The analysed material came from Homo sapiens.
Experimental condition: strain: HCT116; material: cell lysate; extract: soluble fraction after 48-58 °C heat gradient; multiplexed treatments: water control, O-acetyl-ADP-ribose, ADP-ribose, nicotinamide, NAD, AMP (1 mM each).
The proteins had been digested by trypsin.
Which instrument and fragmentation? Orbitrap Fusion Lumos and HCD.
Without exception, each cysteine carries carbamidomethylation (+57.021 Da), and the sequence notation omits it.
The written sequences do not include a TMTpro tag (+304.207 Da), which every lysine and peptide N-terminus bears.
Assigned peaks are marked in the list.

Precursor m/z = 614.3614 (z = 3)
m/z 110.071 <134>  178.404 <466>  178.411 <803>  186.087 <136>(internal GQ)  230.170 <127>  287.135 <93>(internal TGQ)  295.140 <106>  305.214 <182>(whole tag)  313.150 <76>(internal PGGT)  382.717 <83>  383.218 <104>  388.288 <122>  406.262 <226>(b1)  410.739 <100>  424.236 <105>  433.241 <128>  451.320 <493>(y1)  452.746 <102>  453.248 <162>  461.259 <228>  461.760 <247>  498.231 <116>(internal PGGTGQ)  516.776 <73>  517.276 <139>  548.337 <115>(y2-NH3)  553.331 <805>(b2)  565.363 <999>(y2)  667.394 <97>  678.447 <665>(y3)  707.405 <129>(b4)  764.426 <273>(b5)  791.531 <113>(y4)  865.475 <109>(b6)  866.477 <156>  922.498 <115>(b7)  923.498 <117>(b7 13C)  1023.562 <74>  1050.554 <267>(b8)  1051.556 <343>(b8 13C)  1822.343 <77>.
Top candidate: TFPGGTGQIINK
Match confidence: 99%
PTMs: only the fixed ones
Formula: C71[13C]14H139N17[15N]4O23
Mass error: -4.3 ppm
Intensity explained: 60%
Backbone bonds with an ion: 10 of 11
Protein match: Polypeptide N-acetylgalactosaminyltransferase 1 (GALNT1, Q10472)
Position in protein: 353-364
Organism: Homo sapiens
Cleavage: one end was not made by the enzyme